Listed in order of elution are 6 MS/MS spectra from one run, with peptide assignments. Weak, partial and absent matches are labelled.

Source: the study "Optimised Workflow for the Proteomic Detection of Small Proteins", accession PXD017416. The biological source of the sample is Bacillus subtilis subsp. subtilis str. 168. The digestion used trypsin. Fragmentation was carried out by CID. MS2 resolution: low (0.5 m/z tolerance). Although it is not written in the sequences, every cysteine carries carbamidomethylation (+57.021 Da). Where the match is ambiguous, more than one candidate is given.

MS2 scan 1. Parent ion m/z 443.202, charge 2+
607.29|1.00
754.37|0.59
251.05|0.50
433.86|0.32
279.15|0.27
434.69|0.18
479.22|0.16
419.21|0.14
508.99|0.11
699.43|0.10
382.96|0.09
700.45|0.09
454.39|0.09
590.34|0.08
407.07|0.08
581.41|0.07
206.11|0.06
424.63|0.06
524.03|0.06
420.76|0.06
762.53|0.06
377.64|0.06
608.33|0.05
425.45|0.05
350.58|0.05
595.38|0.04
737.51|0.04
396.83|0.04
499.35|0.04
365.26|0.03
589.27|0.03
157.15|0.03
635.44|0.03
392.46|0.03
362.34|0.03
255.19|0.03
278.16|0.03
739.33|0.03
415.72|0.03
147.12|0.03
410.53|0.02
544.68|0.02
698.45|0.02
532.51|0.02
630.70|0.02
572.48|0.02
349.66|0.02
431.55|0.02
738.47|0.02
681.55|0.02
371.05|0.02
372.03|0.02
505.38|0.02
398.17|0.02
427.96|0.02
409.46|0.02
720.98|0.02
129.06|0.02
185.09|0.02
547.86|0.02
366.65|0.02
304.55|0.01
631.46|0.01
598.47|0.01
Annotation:
- y1, 147.12
- y2, 278.16
- y3, 365.26
- y4, 479.22
- y5, 607.29
- y6, 754.37
- y6++, 377.64
- b2, 279.15
- b3, 407.07
- b6, 739.33
- y5-H2O, 589.27
- a2, 251.05
- b5-H2O or y5-NH3, 590.34
- parent-H2O++, 433.86
Call: MFQNSMK
Certainty: 99%
Formula: C37H60N10O11S2
Calculated mass: 884.3884 Da
Taxon: Bacillus subtilis
Neutral mass: 884.389 Da

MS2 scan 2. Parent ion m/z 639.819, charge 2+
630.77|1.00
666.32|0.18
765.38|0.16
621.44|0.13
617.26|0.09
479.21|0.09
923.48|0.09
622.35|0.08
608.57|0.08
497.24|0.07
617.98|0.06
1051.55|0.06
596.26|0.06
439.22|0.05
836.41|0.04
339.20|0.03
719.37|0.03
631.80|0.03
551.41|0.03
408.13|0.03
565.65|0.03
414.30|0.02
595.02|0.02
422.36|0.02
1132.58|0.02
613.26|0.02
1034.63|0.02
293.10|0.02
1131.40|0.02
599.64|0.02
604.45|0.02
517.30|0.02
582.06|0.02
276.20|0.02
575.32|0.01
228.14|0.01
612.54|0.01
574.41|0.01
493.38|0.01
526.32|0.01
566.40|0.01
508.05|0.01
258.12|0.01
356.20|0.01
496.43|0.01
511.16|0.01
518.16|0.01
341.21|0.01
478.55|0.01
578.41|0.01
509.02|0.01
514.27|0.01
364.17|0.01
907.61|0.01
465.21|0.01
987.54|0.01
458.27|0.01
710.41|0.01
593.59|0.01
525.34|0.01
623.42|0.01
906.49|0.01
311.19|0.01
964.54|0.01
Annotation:
- y3, 422.36
- y4, 551.41
- y5, 666.32
- y6, 765.38
- y7, 836.41
- y8, 923.48
- y9, 1051.55
- b6, 613.26
- b3-NH3, 339.20
- b5-NH3, 497.24
- b6-NH3, 596.26
- parent-H2O++, 630.77
Call: QVQSAVDEFQK
Certainty: 99%
Formula: C55H87N15O20
Calculated mass: 1277.6252 Da
Taxon: Bacillus subtilis
Neutral mass: 1277.623 Da

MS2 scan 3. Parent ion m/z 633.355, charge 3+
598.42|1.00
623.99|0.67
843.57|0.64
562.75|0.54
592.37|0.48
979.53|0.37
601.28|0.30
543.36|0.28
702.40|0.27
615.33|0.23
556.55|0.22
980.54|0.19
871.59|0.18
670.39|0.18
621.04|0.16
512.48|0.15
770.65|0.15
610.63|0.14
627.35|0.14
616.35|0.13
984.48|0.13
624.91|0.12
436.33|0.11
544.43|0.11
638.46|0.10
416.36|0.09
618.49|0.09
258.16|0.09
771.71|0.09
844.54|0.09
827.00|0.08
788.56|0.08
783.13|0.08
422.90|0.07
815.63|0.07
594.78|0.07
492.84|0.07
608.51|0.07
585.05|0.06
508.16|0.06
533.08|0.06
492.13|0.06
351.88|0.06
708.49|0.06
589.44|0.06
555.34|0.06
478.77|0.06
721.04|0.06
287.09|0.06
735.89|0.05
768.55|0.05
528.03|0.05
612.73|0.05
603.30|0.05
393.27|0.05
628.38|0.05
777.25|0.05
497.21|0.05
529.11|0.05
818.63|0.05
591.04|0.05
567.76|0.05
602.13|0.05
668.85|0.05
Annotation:
- y4, 416.36
- y6, 601.28
- y7, 702.40
- y8, 815.63
- y11++, 610.63
- y17++, 843.57
- b16++, 770.65
- b17++, 827.00
- a5, 436.33
- parent-H2O+++, 627.35
- y6 13C, 602.13
Call: LVPPGASGQLYITGQGLAR
Certainty: 45%
Also possible: IVPPGASGQLYITGQGLAR (prob. 45%)
Mass alone cannot separate the I and L versions.
Neutral mass: 1897.043 Da

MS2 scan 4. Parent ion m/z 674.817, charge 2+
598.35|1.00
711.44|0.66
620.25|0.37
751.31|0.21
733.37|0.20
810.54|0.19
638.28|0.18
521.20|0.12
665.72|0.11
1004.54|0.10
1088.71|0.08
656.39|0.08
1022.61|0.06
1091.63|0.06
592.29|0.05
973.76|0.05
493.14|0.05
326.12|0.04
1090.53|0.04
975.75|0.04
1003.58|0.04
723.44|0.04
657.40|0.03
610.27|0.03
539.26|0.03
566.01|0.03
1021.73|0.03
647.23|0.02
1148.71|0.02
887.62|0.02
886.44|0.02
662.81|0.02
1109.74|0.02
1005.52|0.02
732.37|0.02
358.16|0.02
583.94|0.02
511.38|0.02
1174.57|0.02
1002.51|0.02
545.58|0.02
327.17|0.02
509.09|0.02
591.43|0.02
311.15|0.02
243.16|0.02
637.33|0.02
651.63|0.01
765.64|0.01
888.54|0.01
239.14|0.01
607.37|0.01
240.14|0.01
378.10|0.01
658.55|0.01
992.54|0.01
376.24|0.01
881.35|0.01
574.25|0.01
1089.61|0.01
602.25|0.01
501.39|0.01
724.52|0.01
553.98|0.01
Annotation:
- y4, 598.35
- y5, 711.44
- y6, 810.54
- y8, 1088.71
- b4, 539.26
- b5, 638.28
- b6, 751.31
- b4-H2O, 521.20
- b5-H2O, 620.25
- b6-H2O, 733.37
- a6, 723.44
- parent-H2O++, 665.72
- y8 13C, 1089.61
Call: EMDYVLPYYR
Certainty: 99%
Formula: C63H89N13O18S
Calculated mass: 1347.6169 Da
Taxon: Bacillus subtilis
Neutral mass: 1347.619 Da

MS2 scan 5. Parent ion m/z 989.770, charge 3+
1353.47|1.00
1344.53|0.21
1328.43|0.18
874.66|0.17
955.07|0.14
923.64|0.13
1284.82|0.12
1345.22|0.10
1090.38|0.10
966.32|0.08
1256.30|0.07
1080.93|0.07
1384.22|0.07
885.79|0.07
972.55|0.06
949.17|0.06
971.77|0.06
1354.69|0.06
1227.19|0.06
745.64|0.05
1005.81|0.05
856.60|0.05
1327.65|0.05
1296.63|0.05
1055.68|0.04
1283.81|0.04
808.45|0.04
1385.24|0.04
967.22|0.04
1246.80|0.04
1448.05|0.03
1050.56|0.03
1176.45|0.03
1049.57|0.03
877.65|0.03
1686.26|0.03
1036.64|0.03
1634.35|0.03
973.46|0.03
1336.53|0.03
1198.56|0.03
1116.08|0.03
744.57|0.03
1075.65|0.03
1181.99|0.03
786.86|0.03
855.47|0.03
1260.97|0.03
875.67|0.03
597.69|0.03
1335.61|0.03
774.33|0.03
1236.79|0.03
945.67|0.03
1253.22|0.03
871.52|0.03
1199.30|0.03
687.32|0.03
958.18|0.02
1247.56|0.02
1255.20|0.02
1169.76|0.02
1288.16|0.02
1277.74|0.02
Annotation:
- y7, 808.45
- y23++, 1277.74
- b18++, 966.32
- b24++, 1296.63
- b25++, 1353.47
- b25-NH3++ or b25-H2O++, 1344.53
Call: NQGNSFNDDPFANDGKPIDISDDDLPF
Certainty: 90%
Formula: C128H183N33O49
Calculated mass: 2966.2842 Da
Taxon: Bacillus subtilis
Neutral mass: 2966.288 Da

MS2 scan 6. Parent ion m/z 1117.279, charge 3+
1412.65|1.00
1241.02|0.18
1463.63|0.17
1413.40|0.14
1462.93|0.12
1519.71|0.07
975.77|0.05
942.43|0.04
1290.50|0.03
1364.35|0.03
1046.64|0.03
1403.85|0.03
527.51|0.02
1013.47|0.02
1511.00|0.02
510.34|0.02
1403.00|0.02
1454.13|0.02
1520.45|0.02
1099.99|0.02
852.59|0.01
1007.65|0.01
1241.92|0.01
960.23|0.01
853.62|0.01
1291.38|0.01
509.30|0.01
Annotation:
- y22++, 1241.02
- y23++, 1290.50
- y25++, 1412.65
- y26++, 1462.93
- y26+++, 975.77
- y27++, 1519.71
- y28+++, 1046.64
- b5, 527.51
Call: VNVLTPFVPAELIGEDKIEQLVLEEVKGDR
Certainty: 60%
Neutral mass: 3348.815 Da